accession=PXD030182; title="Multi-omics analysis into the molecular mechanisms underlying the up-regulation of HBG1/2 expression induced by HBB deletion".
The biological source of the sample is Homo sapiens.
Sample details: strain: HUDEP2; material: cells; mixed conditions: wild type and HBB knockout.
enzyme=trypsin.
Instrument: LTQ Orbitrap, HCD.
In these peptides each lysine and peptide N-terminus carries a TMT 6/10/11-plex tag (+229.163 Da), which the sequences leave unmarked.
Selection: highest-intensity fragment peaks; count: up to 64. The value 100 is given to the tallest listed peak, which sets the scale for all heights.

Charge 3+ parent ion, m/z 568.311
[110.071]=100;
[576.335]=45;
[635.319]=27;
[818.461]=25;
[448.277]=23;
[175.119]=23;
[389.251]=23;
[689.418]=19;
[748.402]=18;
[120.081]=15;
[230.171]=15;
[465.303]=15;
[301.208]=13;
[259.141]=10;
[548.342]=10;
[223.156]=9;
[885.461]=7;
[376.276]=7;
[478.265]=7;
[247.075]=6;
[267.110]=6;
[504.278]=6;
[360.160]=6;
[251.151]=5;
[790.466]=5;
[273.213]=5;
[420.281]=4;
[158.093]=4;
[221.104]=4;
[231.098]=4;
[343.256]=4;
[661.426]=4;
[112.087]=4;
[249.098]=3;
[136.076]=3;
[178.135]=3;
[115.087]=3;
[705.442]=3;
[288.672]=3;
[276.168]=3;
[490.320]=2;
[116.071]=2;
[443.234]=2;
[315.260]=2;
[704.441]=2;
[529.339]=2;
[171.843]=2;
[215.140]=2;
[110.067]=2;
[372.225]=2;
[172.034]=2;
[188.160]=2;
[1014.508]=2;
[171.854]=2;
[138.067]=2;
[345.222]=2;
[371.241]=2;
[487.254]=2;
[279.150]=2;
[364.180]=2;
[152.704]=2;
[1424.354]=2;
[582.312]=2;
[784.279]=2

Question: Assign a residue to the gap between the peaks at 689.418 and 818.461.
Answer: Delta = 129.043; match: glutamate (E) (residue mass 129.043).

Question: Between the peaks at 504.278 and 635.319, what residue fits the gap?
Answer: Observed 131.041, residue mass 131.040, matched to methionine (M).

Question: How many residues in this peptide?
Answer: A total of 12 residues.

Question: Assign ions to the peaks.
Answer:
y_1 +R	175.119
y_2 +T	276.168
y_3 +L	389.251
y_4 +D	504.278
y_5 +M	635.319
y_6 +I	748.402
y_7 +H	885.461
y_7++	443.234
y_8 +E	1014.508
b_1 +A	301.208
b_2 +F	448.277
b_3 +Q	576.335
b_4 +L	689.418
b_5 +E	818.461
b_6++ +H	478.265
y_1-NH3	158.093
y_2-NH3	259.141
y_3-H2O	371.241
y_3-NH3	372.225
y_4-NH3	487.254
a_1	273.213
a_2	420.281
a_3	548.342
a_4	661.426
a_5	790.466
int(LT)	215.140
int(HI-CO)	223.156
int(MD)	247.075
int(EH-H2O)	249.098
int(HI)	251.151
int(EH)	267.110
int(IMD)	360.160
immonium H	110.071
immonium R-NH3	112.087
immonium F	120.081
cleaved tag	230.171

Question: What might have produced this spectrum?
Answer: {"AFQLEHIMDLTR": "very high, 99%"}

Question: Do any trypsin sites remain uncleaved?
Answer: None were missed.

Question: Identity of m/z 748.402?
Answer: m/z 748.402 = y_6; the last 6 residues (IMDLTR), charge 1+.

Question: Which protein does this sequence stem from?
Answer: Cytoplasmic dynein 1 heavy chain 1 (DYNC1H1, Q14204), residues 2440 to 2451.

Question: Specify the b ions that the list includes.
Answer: b1, b2, b3, b4, b5 and b6.